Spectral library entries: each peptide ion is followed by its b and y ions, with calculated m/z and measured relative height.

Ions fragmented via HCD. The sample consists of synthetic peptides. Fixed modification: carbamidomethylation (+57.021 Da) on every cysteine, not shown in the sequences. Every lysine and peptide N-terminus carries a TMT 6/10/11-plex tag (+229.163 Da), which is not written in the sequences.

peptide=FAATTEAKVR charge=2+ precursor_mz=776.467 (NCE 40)
175.12 58 y1
274.19 10 y2
377.24 100 b1
448.28 64 b2
519.31 46 b3
620.36 21 b4
631.45 5 y3
639.88 21 b8^2
689.41 7 b9^2
702.48 53 y4
721.41 9 b5
831.52 11 y5
850.45 16 b6
921.49 11 b7
932.57 14 y6
1033.62 17 y7
1104.66 24 y8
1175.69 41 y9
1278.75 6 b8

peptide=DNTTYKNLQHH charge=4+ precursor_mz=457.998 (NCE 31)
156.08 86 y1
267.64 5 y4^2
293.14 17 y2
324.66 6 y5^2
345.20 35 b1
390.22 5 y7^3
421.19 13 y3
457.58 27 y9^3
459.24 51 b2
503.29 62 y6^2
534.28 11 y4
558.64 3 b10^3
560.29 54 b3
584.82 100 y7^2
591.33 24 b6^2
635.35 30 y8^2
661.34 30 b4
704.90 3 b8^2
768.92 3 b9^2

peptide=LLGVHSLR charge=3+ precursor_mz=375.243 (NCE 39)
175.12 47 y1
256.65 35 y4^2
288.20 12 y2
334.70 2 y6^2
343.25 68 b1
375.24 83 y3
456.34 39 b2
512.29 28 y4
513.36 100 b3
611.36 2 y5
612.43 12 b4
668.38 6 y6
781.47 3 y7

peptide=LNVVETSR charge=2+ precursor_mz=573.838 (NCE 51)
175.12 54 y1
262.15 12 y2
296.16 3 y5^2
343.25 35 b1
363.20 17 y3
457.30 100 b2
492.24 4 y4
556.37 40 b3
591.31 4 y5
655.43 10 b4
690.38 1 y6
784.48 4 b5
804.42 3 y7

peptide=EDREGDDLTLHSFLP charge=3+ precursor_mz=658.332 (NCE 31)
116.07 15 y1
229.15 12 y2
466.22 12 b6^2
523.73 15 b7^2
630.80 17 b9^2
687.34 100 b10^2
755.87 27 b11^2
799.39 20 b12^2
872.92 20 b13^2
929.46 7 b14^2
1373.67 5 b10

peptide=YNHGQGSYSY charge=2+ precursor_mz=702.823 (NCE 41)
182.08 17 y1
269.11 14 y2
393.23 19 b1
415.21 30 b5^2
443.72 23 b6^2
487.24 3 b7^2
507.28 100 b2
644.34 36 b3
701.36 38 b4
829.42 9 b5
886.44 6 b6

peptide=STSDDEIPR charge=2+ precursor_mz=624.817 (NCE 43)
175.12 72 y1
272.17 97 y2
317.20 29 b1
385.26 55 y3
418.25 16 b2
505.28 11 b3
514.30 78 y4
620.31 41 b4
629.33 38 y5
735.34 100 b5
744.35 3 y6
831.38 4 y7
864.38 55 b6
932.43 5 y8
977.46 5 b7

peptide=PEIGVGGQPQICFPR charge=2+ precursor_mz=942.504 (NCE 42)
175.12 16 y1
272.17 24 y2
419.24 9 y3
456.27 100 b2
569.35 23 b3
579.27 10 y4
626.37 44 b4
692.35 7 y5
725.44 22 b5
782.46 12 b6
839.48 13 b7
917.47 17 y7
967.54 37 b8
1102.55 3 y9
1159.57 10 y10
1192.65 4 b10
1258.64 4 y11
1315.66 12 y12
1428.74 9 y13

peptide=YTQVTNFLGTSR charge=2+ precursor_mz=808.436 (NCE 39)
175.12 68 y1
262.15 18 y2
393.23 100 b1
420.22 28 y4
494.28 44 b2
533.30 18 y5
622.34 77 b3
680.37 15 y6
721.41 43 b4
794.42 15 y7
822.46 24 b5
895.46 32 y8
936.50 50 b6
994.53 25 y9
1083.57 32 b7
1122.59 22 y10
1196.65 9 b8
1223.64 50 y11
1253.67 5 b9
1354.72 2 b10
1441.75 11 b11

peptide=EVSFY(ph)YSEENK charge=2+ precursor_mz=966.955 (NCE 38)
359.21 100 b1
376.28 33 y1
458.28 54 b2
490.32 30 y2
545.31 33 b3
619.36 22 y3
692.38 22 b4
748.40 11 y4
835.44 18 y5
935.41 13 b5
998.50 13 y6
1098.47 4 b6
1185.51 1 b7
1241.53 4 y7
1314.55 3 b8
1388.60 2 y8
1443.59 1 b9
1475.63 4 y9
1557.63 2 b10
1574.70 2 y10

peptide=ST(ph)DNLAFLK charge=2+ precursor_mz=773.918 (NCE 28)
317.20 19 b1
376.28 100 y1
489.36 46 y2
498.22 60 b2
613.24 60 b3
636.43 32 y3
707.47 59 y4
727.29 19 b4
820.55 21 y5
840.37 31 b5
911.41 15 b6
934.59 77 y6
1049.62 90 y7
1058.48 14 b7
1171.56 20 b8